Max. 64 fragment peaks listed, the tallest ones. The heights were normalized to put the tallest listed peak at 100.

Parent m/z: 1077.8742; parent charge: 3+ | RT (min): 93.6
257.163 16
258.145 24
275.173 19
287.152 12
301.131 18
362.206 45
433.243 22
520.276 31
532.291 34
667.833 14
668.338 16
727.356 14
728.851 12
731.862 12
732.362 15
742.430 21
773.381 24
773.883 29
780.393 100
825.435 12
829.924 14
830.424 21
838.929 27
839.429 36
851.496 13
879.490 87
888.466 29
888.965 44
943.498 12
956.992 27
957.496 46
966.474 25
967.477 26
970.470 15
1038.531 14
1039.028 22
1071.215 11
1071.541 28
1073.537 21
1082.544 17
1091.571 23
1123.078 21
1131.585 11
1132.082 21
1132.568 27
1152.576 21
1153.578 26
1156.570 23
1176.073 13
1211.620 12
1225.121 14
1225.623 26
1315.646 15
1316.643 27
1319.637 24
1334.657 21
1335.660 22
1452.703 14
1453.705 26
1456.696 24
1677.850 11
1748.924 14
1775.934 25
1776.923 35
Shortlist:
1) FRVEPLHPDQDQTLVHYSVW(kyn)PYSASQK: probable, 90%
Molecular formula: C147H215N39O44 | Bonds covered: 16 of 26 | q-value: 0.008 | Observed mass: 3230.601 Da | Stretches of unproven order: F1-E4, P5-L6, P8-D9, Q10-D11, T13-L14, S18-V19, P21-Y22, Q26-K27
Peak identities:
257.163 16 y2-H2O
258.145 24 y2-NH3
275.173 19 y2
287.152 12 b2-NH3
301.131 18 int. HY
362.206 45 y3
433.243 22 y4
520.276 31 y5
532.291 34 b4
667.833 14 b11^2
668.338 16 b11^2+i
727.356 14 unknown
728.851 12 y12^2
731.862 12 b12^2
732.362 15 b12^2+i
742.430 21 b6
773.381 24 b13-H2O^2
773.883 29 b13-H2O^2+i
780.393 100 y7
825.435 12 unknown
829.924 14 b14-H2O^2
830.424 21 b14-H2O^2+i
838.929 27 b14^2
839.429 36 b14^2+i
851.496 13 a7
879.490 87 b7
888.466 29 b15^2
888.965 44 b15^2+i
943.498 12 unknown
956.992 27 b16^2
957.496 46 b16^2+i
966.474 25 unknown
967.477 26 unknown
970.470 15 y8
1038.531 14 b17^2
1039.028 22 b17^2+i
1071.215 11 unknown
1071.541 28 unknown
1073.537 21 b18-NH3^2
1082.544 17 unknown
1091.571 23 b9
1123.078 21 unknown
1131.585 11 b19^2
1132.082 21 b19^2+i
1132.568 27 unknown
1152.576 21 unknown
1153.578 26 unknown
1156.570 23 y10
1176.073 13 unknown
1211.620 12 unknown
1225.121 14 unknown
1225.623 26 unknown
1315.646 15 unknown
1316.643 27 b11-H2O
1319.637 24 y11
1334.657 21 b11
1335.660 22 b11+i
1452.703 14 unknown
1453.705 26 unknown
1456.696 24 y12
1677.850 11 unknown
1748.924 14 unknown
1775.934 25 b15
1776.923 35 b15+i

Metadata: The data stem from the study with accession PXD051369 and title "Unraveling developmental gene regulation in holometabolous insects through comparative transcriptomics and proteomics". The analysed material came from Bombyx mori. Conditions of this sample: material: whole animal; time: egg, freshly laid (white); stage: egg. Digestion was done with trypsin. The measurements used Orbitrap Exploris 480 as the mass spectrometer and HCD for fragmentation.